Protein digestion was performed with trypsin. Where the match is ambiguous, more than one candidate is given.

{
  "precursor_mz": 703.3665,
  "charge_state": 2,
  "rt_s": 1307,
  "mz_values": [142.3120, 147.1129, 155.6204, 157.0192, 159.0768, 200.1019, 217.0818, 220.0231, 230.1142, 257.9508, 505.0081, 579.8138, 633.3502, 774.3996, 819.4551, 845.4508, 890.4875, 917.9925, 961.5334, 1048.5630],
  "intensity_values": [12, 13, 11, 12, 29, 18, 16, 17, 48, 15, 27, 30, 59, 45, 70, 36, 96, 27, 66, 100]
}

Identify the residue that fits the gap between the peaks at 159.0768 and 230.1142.
The gap is 71.0374, which matches alanine (A), residue mass 71.0371.

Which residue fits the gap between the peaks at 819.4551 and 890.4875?
They sit 71.0324 apart, and that matches alanine (A) (residue mass 71.0371).

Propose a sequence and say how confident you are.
{"SAAQSAASVVQTGTK": 0.99}

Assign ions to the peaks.
y1 147.1129
b2 159.0768
internal AQ 200.1019
b3 230.1142
y12-H2O++ 579.8138
y6 633.3502
y8 819.4551
y9 890.4875
y10 961.5334
y11 1048.5630

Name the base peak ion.
The peak at m/z 1048.5630 belongs to y11, i.e. the last 11 residues (SAASVVQTGTK), charge 1+.

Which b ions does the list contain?
b2 and b3.